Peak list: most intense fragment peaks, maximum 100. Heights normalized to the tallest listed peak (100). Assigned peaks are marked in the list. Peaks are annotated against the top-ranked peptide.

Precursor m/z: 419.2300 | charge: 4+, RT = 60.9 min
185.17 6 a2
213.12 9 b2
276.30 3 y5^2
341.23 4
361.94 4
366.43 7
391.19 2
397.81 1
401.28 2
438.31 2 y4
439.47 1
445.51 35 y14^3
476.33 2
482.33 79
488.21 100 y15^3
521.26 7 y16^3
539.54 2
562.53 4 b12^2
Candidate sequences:
1. IVQGAKPGEGGELPGHK - highly likely
PTMs: none
Molecular formula: C73H120N22O23
Monoisotopic mass: 1672.8897 Da
Mass error: +0.7 ppm
Share of listed intensity explained: 62%
Bond coverage: 5 of 16
Measured neutral mass: 1672.891 Da
Order not fixed by the main ion series: G4-E12, P14-K17

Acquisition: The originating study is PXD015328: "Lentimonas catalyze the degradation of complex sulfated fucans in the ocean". Experimental condition: organism: Lentimonas sp; material: cells; extract: soluble proteins, in-gel tryptic digest. Enzyme used for proteolysis: trypsin. MS instrument: LTQ Orbitrap | fragmentation: CID. Fragment m/z values are accurate only to about 0.5.